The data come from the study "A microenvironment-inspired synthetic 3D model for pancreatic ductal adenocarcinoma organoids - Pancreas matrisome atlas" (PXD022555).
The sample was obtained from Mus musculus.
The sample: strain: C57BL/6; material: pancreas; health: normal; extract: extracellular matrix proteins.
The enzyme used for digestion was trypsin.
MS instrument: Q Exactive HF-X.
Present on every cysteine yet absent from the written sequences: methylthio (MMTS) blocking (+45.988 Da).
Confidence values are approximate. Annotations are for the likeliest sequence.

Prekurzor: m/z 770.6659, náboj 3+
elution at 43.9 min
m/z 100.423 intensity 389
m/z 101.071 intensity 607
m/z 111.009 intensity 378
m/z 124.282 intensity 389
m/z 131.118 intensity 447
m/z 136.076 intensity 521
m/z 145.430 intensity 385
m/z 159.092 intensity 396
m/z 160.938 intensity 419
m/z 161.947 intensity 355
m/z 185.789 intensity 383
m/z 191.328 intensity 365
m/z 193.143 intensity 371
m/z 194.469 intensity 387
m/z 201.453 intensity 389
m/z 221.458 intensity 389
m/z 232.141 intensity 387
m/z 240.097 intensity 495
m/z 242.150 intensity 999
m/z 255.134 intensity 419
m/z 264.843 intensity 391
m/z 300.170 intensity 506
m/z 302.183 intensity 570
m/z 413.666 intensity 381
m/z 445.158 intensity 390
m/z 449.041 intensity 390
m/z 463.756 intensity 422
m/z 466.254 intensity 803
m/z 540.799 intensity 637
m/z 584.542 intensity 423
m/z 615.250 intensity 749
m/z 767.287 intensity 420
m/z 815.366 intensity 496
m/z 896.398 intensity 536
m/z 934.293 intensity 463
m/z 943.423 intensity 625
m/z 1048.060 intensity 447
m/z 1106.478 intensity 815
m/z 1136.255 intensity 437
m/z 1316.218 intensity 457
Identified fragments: 101.07 is imm(Q) | 136.08 is imm(Y) | 232.14 is y2 | 242.15 is b2 | 466.25 is y4 | 615.25 is y5 | 815.37 is y7 | 896.40 is y16^2 | 943.42 is y8 | 1106.48 is y9
Peptide: IQQCPGTETAEYQSLCPHGR - probable, 90%
Mods: only the fixed ones
Chemical formula: C94H148N28O32S4
Calculated monoisotopic mass: 2308.9697 Da
Matched intensity: 34%
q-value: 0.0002
From protein: Latent-transforming growth factor beta-binding protein 4 (Ltbp4, Q8K4G1)
Protein's organism: Mus musculus